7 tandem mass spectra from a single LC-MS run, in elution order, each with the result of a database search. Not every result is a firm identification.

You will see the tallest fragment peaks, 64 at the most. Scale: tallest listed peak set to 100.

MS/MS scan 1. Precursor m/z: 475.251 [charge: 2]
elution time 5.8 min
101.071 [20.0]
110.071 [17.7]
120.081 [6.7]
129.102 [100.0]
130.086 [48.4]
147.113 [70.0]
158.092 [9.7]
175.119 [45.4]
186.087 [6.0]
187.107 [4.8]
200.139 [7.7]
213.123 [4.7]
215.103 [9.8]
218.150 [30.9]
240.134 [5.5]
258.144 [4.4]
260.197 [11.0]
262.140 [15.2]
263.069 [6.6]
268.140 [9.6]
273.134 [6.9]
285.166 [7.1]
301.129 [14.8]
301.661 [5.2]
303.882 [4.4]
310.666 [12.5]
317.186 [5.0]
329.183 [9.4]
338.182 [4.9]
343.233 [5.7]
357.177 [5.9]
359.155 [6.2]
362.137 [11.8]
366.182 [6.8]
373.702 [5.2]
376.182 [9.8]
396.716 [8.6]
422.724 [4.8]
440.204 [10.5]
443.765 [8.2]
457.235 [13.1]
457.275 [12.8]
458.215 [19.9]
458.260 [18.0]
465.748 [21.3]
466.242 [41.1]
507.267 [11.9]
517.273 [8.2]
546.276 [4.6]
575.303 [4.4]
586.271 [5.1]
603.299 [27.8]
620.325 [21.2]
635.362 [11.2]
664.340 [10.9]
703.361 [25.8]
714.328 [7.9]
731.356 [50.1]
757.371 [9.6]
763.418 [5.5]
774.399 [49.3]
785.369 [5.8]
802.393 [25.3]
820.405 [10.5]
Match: QRFGGGQAK at M+1
Match probability: 90%
Modifications: none
Chemical formula: C40H65N15O12
Ion assignments:
129.102 y1-H2O
147.113 y1
731.356 b7
774.399 a8
130.086 y1-NH3
466.242 parent-NH3(2+)
218.150 y2
603.299 b6
703.361 a7
802.393 b8
465.748 parent-H2O(2+)
101.071 a1
664.340 y7
158.092 internal GQ-CO
268.140 b2-NH3
329.183 y3-NH3
517.273 y6
714.328 b7-NH3
200.139 y2-H2O
285.166 b2
366.182 b7(2+)
120.081 imm(F)
186.087 internal GQ
357.177 b7-H2O(2+)
785.369 b8-NH3
586.271 b6-NH3
546.276 b5
575.303 a6

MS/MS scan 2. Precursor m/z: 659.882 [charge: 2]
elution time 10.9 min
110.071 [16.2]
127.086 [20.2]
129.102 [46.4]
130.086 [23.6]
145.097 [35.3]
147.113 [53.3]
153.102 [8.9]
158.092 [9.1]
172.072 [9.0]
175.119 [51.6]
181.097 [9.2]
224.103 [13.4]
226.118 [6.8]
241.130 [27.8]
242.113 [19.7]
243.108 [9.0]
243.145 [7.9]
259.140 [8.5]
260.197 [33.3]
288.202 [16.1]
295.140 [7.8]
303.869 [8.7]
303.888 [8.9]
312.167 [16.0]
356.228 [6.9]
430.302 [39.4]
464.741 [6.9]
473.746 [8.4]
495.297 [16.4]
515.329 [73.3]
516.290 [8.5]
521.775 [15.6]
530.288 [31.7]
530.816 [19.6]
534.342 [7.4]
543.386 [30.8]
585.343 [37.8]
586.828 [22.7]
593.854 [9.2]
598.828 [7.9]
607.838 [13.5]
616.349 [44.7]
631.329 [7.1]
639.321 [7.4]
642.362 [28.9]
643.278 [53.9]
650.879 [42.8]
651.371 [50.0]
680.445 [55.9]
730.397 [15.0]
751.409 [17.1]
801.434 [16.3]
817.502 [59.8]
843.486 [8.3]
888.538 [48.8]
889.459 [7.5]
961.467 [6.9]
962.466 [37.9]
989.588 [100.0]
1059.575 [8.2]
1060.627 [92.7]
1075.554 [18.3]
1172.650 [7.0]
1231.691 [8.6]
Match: not identified

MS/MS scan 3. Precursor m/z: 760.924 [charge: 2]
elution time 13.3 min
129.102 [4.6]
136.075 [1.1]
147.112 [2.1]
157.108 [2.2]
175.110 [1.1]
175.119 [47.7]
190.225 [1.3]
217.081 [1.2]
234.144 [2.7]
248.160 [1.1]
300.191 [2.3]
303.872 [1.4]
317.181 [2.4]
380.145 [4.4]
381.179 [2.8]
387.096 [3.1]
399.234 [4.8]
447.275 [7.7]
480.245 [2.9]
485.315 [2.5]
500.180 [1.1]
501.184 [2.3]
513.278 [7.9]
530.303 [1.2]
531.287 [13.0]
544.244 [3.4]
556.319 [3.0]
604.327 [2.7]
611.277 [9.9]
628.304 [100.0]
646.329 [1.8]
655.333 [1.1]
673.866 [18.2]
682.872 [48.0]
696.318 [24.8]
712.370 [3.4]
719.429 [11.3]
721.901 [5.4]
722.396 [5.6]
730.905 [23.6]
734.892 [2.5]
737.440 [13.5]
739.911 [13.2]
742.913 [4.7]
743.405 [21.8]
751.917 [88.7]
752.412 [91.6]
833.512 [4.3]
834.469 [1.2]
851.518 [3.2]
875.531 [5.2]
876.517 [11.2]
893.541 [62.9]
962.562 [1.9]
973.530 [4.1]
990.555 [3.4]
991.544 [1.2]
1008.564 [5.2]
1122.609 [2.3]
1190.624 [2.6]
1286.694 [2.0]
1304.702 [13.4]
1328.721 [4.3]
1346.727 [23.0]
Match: RLENN[Deamidated]HAQLLRR
Match probability: 99%
Modifications: deamidation on N5
Chemical formula: C63H109N25O19
Ion assignments:
628.304 b5
752.412 parent-NH3(2+)
751.917 parent-H2O(2+)
893.541 y7
682.872 y11(2+)
175.119 y1
1346.727 b11
673.866 b11(2+)
876.517 y7-NH3
611.277 b5-NH3
513.278 b4
447.275 y7(2+)
1008.564 y8
399.234 b3
1328.721 b11-H2O
1190.624 b10
1122.609 y9
157.108 y1-H2O
991.544 y8-NH3

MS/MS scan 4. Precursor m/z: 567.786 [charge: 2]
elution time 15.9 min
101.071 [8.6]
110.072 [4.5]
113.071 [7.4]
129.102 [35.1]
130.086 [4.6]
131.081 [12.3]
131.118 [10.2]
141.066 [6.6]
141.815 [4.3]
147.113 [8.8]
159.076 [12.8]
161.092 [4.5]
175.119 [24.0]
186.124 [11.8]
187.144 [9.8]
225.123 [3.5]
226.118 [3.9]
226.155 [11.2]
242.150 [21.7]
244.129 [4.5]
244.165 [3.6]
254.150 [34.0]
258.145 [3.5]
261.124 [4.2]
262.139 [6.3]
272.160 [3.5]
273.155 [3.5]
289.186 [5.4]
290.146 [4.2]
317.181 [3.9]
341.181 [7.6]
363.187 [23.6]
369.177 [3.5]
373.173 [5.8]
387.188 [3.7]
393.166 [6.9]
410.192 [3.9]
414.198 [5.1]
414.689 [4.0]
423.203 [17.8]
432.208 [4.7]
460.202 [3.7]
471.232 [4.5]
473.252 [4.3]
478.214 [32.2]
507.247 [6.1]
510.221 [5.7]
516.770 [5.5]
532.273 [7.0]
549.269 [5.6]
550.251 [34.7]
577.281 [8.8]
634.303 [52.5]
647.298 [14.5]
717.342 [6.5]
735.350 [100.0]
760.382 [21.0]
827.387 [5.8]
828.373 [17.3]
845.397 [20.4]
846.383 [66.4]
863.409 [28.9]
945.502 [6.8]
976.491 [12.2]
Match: GTIQTGVDTS[Formyl]K
Match probability: 90%
Modifications: formylation on S10
Chemical formula: C46H79N13O20
Ion assignments:
735.350 y7
846.383 y8-NH3
634.303 y6
129.102 y1-H2O
254.150 b3-H2O
478.214 y4
863.409 y8
363.187 y3
242.150 internal IQ
845.397 y8-H2O
423.203 y8-H2O(2+)
159.076 b2
131.081 a2
976.491 y9
577.281 y5
147.113 y1
101.071 imm(Q)
141.066 b2-H2O
717.342 y7-H2O
262.139 y2
373.173 internal TGVD
432.208 y8(2+)
130.086 y1-NH3
244.129 y2-H2O
460.202 y4-H2O
244.165 a3
272.160 b3
258.145 internal TGV

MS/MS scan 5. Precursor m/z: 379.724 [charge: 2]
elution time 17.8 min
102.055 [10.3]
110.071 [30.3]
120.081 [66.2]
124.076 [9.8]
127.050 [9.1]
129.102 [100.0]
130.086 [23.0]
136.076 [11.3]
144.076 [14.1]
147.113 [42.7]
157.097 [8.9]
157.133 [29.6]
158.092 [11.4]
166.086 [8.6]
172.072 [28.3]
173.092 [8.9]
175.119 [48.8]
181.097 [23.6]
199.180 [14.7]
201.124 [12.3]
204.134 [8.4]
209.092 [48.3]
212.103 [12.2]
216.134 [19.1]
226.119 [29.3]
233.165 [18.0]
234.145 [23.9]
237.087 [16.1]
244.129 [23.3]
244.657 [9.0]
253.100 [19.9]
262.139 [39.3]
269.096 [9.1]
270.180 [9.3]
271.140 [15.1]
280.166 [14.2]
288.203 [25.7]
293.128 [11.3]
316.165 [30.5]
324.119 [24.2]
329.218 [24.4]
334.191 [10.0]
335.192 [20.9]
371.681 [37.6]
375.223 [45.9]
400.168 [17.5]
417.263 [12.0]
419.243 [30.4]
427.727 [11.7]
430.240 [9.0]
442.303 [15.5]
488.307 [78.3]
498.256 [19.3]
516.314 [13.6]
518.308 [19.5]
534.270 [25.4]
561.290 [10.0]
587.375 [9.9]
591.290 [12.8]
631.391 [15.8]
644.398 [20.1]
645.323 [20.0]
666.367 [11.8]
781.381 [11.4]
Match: NGVILS[Formyl]K
Match probability: 90%
Modifications: formylation on S6
Chemical formula: C33H59N9O11
Ion assignments:
129.102 y1-H2O
488.307 y4
375.223 y3
147.113 y1
262.139 y2
172.072 b2
244.129 y2-H2O
130.086 y1-NH3
644.398 y6
271.140 b3
144.076 a2
587.375 y5
270.180 internal GVI
244.657 y4(2+)

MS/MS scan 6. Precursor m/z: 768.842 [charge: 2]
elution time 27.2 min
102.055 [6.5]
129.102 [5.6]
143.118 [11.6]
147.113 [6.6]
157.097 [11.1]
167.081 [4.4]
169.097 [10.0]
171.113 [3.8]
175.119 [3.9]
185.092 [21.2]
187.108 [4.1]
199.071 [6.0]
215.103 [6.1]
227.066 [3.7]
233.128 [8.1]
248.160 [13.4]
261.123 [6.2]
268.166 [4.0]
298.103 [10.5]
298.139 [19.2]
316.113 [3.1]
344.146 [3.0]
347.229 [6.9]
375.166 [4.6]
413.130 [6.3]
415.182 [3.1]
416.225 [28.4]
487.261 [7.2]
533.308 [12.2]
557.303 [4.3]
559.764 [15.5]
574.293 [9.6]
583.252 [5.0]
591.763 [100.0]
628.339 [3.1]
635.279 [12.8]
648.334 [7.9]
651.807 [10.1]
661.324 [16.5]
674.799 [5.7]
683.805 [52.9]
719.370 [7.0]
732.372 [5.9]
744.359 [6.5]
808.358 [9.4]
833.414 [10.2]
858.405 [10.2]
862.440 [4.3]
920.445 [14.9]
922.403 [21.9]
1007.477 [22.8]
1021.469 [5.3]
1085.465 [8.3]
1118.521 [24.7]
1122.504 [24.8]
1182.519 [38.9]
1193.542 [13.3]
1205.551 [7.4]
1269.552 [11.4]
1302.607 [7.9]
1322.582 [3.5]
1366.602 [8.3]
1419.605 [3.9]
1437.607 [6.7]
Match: VS[Formyl]EADSSNADWVTK
Match probability: 85%
Modifications: formylation on S2
Chemical formula: C64H97N17O27
Ion assignments:
1122.504 y10
1007.477 y9
920.445 y8
248.160 y2
1193.542 y11
533.308 y4
298.103 internal S[Formyl]EA-H2O
833.414 y7
648.334 y5
719.370 y6
347.229 y3
1437.607 y13
147.113 y1
102.055 imm(E)
215.103 b2
129.102 y1-H2O
187.108 a2
1419.605 y13-H2O
1322.582 y12
415.182 b4
316.113 internal S[Formyl]EA
344.146 b3

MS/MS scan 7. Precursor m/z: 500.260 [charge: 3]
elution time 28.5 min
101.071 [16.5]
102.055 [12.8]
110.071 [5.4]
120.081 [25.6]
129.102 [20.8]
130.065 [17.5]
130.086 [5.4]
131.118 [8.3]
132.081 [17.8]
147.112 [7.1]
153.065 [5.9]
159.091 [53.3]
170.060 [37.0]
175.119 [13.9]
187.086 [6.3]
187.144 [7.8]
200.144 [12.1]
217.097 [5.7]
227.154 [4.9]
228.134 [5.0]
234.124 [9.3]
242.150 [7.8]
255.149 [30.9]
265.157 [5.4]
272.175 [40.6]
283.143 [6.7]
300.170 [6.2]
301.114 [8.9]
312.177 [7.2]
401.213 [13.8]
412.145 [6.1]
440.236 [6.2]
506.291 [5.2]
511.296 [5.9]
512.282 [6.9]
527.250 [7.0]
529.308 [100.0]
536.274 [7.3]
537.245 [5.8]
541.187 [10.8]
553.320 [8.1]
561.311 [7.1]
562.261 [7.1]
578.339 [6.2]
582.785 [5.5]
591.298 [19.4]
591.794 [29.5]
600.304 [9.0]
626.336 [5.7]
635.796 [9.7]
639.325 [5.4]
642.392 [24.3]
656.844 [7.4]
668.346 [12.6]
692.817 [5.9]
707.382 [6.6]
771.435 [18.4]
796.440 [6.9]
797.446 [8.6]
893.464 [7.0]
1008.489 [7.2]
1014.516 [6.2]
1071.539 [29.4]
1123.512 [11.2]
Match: WLQGS[Formyl]QELPREK
Match probability: 85%
Modifications: formylation on S5
Chemical formula: C66H103N19O21
Ion assignments:
529.308 y4
159.091 imm(W)
272.175 a2
591.794 y10-NH3(2+)
1071.539 y9
642.392 y5
129.102 y1-H2O
591.298 y10-H2O(2+)
771.435 y6
101.071 imm(Q)
102.055 imm(E)
600.304 y10(2+)
301.114 internal QGS[Formyl]
242.150 internal LQ
656.844 y11(2+)
536.274 y9(2+)
147.112 y1
512.282 y4-NH3
300.170 b2
1014.516 y8
511.296 y4-H2O
130.086 y1-NH3
265.157 y4(2+)

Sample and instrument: The sample was prepared from Homo sapiens. Deep label-free proteomics of cardiac biopsies taken during mitral valve surgery from patients with mitral valve regurgitation and dilated left atrium but no atrial fibrillation, comparing right atrium, left atrium and left ventricle. These runs cover only right atrial biopsies from three individuals, each pre-fractionated into 12 high-pH fractions. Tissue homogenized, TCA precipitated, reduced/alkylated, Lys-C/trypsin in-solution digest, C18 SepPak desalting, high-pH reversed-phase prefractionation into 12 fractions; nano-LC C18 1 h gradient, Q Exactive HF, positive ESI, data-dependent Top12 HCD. Sample conditions: material: right atrium biopsy; clinical group: mitral valve regurgitation; fraction: 1. The proteins underwent trypsin digestion. The technique used to fragment the peptides was HCD.